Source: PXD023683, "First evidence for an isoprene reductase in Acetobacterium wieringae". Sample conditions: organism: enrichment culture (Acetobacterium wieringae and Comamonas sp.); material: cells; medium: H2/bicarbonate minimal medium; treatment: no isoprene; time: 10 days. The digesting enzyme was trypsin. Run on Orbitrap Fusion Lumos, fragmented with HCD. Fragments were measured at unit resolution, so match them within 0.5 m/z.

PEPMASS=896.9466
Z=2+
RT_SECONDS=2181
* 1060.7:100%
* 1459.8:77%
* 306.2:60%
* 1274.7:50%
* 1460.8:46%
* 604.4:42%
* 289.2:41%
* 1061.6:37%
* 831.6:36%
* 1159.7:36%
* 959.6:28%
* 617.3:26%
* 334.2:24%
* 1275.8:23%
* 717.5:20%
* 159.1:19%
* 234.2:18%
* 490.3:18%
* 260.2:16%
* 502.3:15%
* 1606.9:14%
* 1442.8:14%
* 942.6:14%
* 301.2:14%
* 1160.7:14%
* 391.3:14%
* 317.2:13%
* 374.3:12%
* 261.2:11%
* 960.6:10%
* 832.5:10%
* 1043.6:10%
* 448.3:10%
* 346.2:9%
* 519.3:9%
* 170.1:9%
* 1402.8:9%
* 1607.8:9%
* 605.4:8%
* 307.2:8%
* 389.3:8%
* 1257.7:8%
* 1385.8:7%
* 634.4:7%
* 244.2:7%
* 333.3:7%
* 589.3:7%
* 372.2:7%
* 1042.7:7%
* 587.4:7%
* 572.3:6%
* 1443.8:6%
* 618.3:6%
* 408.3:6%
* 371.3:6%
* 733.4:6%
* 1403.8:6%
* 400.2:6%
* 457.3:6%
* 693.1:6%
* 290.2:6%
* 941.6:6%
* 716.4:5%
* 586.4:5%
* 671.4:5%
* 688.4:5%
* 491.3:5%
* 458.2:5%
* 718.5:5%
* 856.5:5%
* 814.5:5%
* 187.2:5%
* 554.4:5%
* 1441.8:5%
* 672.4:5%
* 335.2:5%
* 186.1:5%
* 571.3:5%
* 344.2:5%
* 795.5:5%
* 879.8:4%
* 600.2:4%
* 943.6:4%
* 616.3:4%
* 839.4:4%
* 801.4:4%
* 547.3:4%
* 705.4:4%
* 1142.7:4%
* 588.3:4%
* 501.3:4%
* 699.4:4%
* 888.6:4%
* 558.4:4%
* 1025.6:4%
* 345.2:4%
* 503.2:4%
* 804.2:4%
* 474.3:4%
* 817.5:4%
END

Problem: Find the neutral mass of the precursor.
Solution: The value is 1791.879 Da, the product of (m/z − 1.00728) and 2.

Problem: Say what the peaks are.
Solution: 260.2 = y2 +LK | 389.3 = y3 +E | 490.3 = y4 +T | 604.4 = y5 +N | 717.5 = y6 +I | 831.6 = y7 +N | 959.6 = y8 +Q | 1060.7 = y9 +T | 1159.7 = y10 +V | 1274.7 = y11 +D | 1402.8 = y12 +Q | 1459.8 = y13 +G | 1606.9 = y14 +F | 804.2 = y14++ | 334.2 = b2 +WF | 391.3 = b3 +G | 519.3 = b4 +Q | 634.4 = b5 +D | 733.4 = b6 +V | 371.3 = y3-H2O | 372.2 = y3-NH3 | 586.4 = y5-H2O | 587.4 = y5-NH3 | 699.4 = y6-H2O | 814.5 = y7-NH3 | 941.6 = y8-H2O | 942.6 = y8-NH3 | 1042.7 = y9-H2O | 1043.6 = y9-NH3 | 1142.7 = y10-NH3 | 1257.7 = y11-NH3 | 1385.8 = y12-NH3 | 1441.8 = y13-H2O | 1442.8 = y13-NH3 | 317.2 = b2-NH3 | 374.3 = b3-NH3 | 501.3 = b4-H2O | 502.3 = b4-NH3 | 616.3 = b5-H2O | 617.3 = b5-NH3 | 716.4 = b6-NH3 | 817.5 = b7-NH3 | 306.2 = a2 | 705.4 = a6 | 503.2 = b4-NH3 iso1 | 605.4 = y5 iso1 | 618.3 = b5-NH3 iso1 | 718.5 = y6 iso1 | 832.5 = y7 iso1 | 943.6 = y8-NH3 iso1 | 960.6 = y8 iso1 | 1061.6 = y9 iso1 | 1160.7 = y10 iso1 | 1275.8 = y11 iso1 | 1403.8 = y12 iso1 | 1443.8 = y13-NH3 iso1 | 1460.8 = y13 iso1 | 1607.8 = y14 iso1

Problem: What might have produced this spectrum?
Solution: WFGQDVTQNINTELK, probability 0.99